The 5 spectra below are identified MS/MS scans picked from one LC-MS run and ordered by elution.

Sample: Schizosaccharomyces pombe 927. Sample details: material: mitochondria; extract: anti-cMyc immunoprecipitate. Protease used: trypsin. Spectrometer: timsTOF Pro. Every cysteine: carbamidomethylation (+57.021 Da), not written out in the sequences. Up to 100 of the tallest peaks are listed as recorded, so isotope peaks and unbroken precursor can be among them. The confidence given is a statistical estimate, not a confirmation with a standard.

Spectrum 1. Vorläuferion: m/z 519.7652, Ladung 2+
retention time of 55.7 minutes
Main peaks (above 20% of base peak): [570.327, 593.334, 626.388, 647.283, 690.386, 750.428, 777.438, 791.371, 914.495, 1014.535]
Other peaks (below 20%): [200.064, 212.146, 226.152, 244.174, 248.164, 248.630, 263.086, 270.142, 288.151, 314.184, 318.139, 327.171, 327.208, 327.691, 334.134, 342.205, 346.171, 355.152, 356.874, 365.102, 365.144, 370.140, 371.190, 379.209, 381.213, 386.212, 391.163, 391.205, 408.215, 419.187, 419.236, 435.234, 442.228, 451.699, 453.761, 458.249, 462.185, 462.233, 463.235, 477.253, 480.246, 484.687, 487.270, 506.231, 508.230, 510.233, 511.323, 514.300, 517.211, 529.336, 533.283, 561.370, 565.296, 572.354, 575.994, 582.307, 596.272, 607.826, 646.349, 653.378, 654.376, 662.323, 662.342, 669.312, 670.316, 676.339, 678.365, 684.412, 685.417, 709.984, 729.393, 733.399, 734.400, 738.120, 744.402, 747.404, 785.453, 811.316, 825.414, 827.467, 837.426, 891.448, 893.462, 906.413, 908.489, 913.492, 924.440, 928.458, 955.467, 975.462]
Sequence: FSNPLSVM[Oxidation]K
P(correct): 0.90
Fragment annotation: [(462.233, "y4-H2O"), (480.246, "y4"), (529.336, "y5-CH4SO"), (593.334, "y5"), (626.388, "y6-CH4SO"), (690.386, "y6"), (827.467, "y8-CH4SO"), (891.448, "y8")]

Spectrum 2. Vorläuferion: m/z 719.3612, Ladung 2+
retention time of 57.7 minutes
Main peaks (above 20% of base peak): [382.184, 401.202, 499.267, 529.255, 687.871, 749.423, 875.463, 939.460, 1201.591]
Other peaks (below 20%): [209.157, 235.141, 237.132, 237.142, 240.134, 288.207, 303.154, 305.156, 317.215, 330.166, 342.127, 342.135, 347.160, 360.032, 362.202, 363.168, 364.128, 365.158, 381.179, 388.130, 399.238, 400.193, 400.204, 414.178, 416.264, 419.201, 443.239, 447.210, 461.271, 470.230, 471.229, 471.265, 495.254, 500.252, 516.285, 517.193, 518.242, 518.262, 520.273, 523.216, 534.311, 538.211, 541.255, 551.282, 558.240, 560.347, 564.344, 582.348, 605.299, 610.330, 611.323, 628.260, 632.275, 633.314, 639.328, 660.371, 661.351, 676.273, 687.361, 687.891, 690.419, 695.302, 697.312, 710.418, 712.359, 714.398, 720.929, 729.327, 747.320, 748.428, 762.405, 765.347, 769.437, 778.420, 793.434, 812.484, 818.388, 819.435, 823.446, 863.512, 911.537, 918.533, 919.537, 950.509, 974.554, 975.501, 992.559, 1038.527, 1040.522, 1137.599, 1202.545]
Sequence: HVYVPLNSFM[Oxidation]SK
P(correct): 0.99
Fragment annotation: [(237.132, "b2"), (363.168, "y3-H2O"), (381.179, "y3"), (382.184, "b3-H2O"), (400.193, "b3"), (470.230, "y8(2+)"), (499.267, "b4"), (520.273, "b9-H2O(2+)"), (551.282, "y5-CH4SO"), (687.361, "precursor-CH4SO(2+)"), (729.327, "y6"), (823.446, "b7"), (875.463, "y8-CH4SO"), (939.460, "y8"), (1038.527, "y9"), (1040.522, "b9-NH3"), (1137.599, "y10-CH4SO"), (1201.591, "y10")]

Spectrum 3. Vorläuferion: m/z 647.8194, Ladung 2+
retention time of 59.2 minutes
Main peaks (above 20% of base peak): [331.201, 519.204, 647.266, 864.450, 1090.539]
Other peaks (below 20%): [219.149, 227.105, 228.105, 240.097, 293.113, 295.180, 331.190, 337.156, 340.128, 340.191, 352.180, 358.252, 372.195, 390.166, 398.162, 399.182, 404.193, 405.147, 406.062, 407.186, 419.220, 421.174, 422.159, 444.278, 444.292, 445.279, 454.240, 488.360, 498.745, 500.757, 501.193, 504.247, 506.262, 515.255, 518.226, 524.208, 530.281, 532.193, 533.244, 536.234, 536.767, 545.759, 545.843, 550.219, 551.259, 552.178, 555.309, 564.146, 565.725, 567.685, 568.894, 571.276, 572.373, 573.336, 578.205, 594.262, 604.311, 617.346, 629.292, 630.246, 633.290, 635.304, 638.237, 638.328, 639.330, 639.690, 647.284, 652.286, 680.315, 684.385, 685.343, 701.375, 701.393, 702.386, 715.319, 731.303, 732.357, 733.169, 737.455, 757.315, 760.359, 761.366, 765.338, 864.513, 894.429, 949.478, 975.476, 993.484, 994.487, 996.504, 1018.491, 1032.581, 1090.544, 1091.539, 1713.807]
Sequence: GFPEYEQIPSK
P(correct): 0.99
Fragment annotation: [(331.201, "y3"), (390.166, "int(PEY)"), (421.174, "int(YEQ)"), (422.159, "int(EYE)"), (444.278, "y4"), (445.279, "y4 M+1"), (536.767, "y9-H2O(2+)"), (550.219, "int(EYEQ)"), (555.309, "y5-NH3"), (594.262, "b5"), (647.266, "int(PEYEQ)"), (701.375, "y6"), (864.450, "y7"), (975.476, "y8-H2O"), (993.484, "y8"), (994.487, "y8 M+1"), (1090.544, "y9"), (1091.539, "y9 M+1")]

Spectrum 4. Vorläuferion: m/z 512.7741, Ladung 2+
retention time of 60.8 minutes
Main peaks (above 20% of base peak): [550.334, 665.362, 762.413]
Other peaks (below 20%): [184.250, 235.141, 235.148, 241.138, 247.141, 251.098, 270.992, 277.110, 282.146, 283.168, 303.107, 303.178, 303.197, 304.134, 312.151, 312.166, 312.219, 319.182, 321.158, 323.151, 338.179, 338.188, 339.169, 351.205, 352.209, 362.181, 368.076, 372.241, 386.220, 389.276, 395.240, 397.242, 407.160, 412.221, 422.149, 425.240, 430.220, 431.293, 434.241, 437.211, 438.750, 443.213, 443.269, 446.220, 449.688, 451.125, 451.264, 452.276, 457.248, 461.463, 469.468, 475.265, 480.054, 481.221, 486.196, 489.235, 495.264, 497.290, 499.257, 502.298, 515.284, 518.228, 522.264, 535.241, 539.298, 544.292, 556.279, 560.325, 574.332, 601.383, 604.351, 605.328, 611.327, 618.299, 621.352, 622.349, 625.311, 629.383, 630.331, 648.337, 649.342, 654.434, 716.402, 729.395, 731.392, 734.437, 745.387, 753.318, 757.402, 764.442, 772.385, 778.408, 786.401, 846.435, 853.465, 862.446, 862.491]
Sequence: YVPDVLYR
P(correct): 0.99
Fragment annotation: [(235.141, "a2"), (321.158, "y2-NH3"), (338.179, "y2"), (425.240, "int(PDVL)"), (434.241, "y3-NH3"), (451.264, "y3"), (550.334, "y4"), (556.279, "b5-H2O"), (648.337, "y5-NH3"), (665.362, "y5"), (745.387, "y6-NH3"), (762.413, "y6")]

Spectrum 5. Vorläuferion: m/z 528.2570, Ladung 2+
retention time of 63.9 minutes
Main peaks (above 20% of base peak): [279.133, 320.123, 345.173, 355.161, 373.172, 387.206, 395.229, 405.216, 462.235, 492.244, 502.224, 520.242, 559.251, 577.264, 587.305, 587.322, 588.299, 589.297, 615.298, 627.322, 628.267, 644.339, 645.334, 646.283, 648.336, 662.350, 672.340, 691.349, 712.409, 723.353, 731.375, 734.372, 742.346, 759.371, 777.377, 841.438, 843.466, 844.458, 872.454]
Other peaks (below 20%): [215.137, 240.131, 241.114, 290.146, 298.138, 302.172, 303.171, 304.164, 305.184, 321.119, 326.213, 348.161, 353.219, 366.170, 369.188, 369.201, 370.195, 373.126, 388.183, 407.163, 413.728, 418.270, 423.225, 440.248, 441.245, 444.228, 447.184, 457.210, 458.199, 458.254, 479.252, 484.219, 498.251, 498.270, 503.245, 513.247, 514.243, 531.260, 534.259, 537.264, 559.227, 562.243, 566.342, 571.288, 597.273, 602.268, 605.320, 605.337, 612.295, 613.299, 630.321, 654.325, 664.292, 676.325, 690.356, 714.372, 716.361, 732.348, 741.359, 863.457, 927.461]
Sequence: EKFGDLSIM[Oxidation]
P(correct): 0.99
Fragment annotation: [(215.137, "y2-CH4SO"), (240.131, "b2-H2O"), (241.114, "b2-NH3"), (279.133, "y2"), (302.172, "y3-CH4SO"), (320.123, "int(FGD)"), (348.161, "y3-H2O"), (366.170, "y3"), (373.172, "int(GDLS)"), (387.206, "b3-H2O"), (388.183, "b3-NH3"), (405.216, "b3"), (444.228, "b4-H2O"), (462.235, "b4"), (479.252, "y4"), (559.251, "b5-H2O"), (577.264, "b5"), (587.305, "y6-CH4SO"), (662.350, "a6"), (672.340, "b6-H2O"), (690.356, "b6"), (734.372, "y7-CH4SO"), (759.371, "b7-H2O"), (777.377, "b7"), (872.454, "b8-H2O")]